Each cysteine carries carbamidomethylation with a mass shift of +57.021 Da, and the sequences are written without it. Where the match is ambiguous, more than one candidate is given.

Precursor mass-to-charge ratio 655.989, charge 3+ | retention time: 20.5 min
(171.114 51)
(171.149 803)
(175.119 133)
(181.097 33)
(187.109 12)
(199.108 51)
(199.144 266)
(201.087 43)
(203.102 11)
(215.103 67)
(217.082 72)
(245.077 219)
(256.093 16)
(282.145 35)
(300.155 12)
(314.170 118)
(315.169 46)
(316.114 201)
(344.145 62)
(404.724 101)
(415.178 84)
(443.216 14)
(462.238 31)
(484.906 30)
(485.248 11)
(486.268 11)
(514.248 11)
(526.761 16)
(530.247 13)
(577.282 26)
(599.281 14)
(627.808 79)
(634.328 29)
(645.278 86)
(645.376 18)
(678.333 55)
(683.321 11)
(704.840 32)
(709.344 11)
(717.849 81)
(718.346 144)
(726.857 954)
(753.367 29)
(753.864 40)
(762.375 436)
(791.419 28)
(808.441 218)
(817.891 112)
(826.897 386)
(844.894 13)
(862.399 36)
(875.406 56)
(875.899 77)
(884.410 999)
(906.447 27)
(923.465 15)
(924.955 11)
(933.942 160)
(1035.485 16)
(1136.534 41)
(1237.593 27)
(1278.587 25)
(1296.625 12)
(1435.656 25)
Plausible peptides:
#1 VVDEAPTTTEDYSGGLRR [50%]
#2 VVDEAPTTTEDYSGGIRR [50%]
I/L variants: identical fragment masses.
Measured neutral mass: 1964.945 Da
Annotated peaks, taking the likeliest candidate: 175.119 (y1) | 645.376 (y6) | 808.441 (y7) | 404.724 (y7++) | 923.465 (y8) | 462.238 (y8++) | 526.761 (y9++) | 577.282 (y10++) | 627.808 (y11++) | 678.333 (y12++) | 726.857 (y13++) | 762.375 (y14++) | 826.897 (y15++) | 884.410 (y16++) | 933.942 (y17++) | 199.144 (b2) | 314.170 (b3) | 443.216 (b4) | 514.248 (b5) | 791.419 (y7-NH3) | 906.447 (y8-NH3) | 1035.485 (y9-NH3) | 1136.534 (y10-NH3) | 1237.593 (y11-NH3) | 717.849 (y13-H2O++) | 718.346 (y13-NH3++) | 753.367 (y14-H2O++) | 753.864 (y14-NH3++) | 817.891 (y15-H2O++) | 875.406 (y16-H2O++) | 875.899 (y16-NH3++) | 171.149 (a2) | 171.114 (GL internal) | 181.097 (PT-H2O internal) | 187.109 (VD-CO internal) | 199.108 (PT internal) | 201.087 (EA internal) | 203.102 (TT internal) | 215.103 (VD internal) | 217.082 (DE-CO internal) | 245.077 (DE internal) | 282.145 (PTT-H2O internal) | 300.155 (PTT internal) | 315.169 (SGGL internal) | 316.114 (DEA internal) | 344.145 (VDE internal) | 530.247 (PTTTE internal)

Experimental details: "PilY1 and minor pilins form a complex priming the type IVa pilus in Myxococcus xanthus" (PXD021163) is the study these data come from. The analysed material came from Myxococcus xanthus DK 1622. The sample: strain: DK1622 derivative. Cleaved with trypsin. Instrument: Q Exactive.